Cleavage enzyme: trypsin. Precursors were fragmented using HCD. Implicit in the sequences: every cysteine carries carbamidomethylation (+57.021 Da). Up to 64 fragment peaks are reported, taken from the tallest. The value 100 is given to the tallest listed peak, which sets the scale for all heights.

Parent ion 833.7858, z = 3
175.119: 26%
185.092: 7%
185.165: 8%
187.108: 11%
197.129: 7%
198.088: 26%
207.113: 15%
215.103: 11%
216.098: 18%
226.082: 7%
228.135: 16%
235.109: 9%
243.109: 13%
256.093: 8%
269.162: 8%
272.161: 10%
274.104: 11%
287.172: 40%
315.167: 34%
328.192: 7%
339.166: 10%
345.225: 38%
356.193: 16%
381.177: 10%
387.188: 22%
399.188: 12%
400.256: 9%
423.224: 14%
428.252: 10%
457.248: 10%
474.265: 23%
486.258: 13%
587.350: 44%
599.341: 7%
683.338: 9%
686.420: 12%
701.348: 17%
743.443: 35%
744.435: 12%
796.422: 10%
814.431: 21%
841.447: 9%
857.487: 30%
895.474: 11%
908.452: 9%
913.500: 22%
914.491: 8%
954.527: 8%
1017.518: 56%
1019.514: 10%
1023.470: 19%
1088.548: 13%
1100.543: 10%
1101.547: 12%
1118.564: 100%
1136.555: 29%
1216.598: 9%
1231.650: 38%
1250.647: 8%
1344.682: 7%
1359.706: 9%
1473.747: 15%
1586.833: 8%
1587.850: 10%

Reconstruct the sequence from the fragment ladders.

Precursor neutral mass is 2498.336 Da (m/z 833.7858, charge state 3+).

y ions: C-terminus first, starting mass water plus a proton (19.018):
y1 175.119: +156.101 = R
y3 345.225: +170.106 = a gap, perhaps A + V, or G + L/I
y4 474.265: +129.040 = E
y5 587.350: +113.085 = L/I
y6 686.420: +99.070 = V
y7 743.443: +57.023 = G
y8 857.487: +114.044 = N
y9 1017.518: +160.031 = C(+57.02)
y10 1118.564: +101.046 = T
y11 1231.650: +113.086 = L/I
y12 1359.706: +128.056 = Q
y13 1473.747: +114.041 = N
y14 1586.833: +113.086 = L/I
The whole peptide (MH+) lies 912.51 above the last y ion, matching a gap (residues unknown)

From a start of one proton (1.007), the b ions read from the N-terminal end:
b? 216.098: +215.091 = a gap, perhaps N + T, or Q + S
b? 315.167: +99.069 = V
b? 428.252: +113.085 = L/I
b? 701.348: +273.096 = a gap, perhaps C(+57.02) + L/I, or S + W
b? 814.431: +113.083 = L/I
b? 913.500: +99.069 = V

Together the steps give <215.091>VL<273.096>LVLNQLTCNGVLE<170.106>R, with each open stretch written as its mass. I and L are not distinguished.

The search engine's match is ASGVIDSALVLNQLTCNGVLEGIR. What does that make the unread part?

215.091 = ASG (calculated 215.091)
273.096 = DSA (calculated 273.096)
170.106 = GI (calculated 170.106)
Whole peptide: calculated 2498.316 Da, measured 2498.336.

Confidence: 0.99
Assigned peaks: 175.119 is y1, 198.088 is b3-H2O, 216.098 is b3, 228.135 is internal LN, 243.109 is internal NQ, 256.093 is internal DSA-H2O, 272.161 is internal SAL, 274.104 is internal DSA, 287.172 is a4, 315.167 is b4, 345.225 is y3, 356.193 is internal LNQ, 387.188 is internal IDSA, 400.256 is a5, 428.252 is b5, 474.265 is y4, 587.350 is y5, 683.338 is b8-H2O, 686.420 is y6, 701.348 is b8, 743.443 is y7, 796.422 is b9-H2O, 814.431 is b9, 857.487 is y8, 913.500 is b10, 1017.518 is y9, 1101.547 is y10-NH3, 1118.564 is y10, 1231.650 is y11, 1359.706 is y12, 1473.747 is y13, 1586.833 is y14, 1587.850 is y14 13C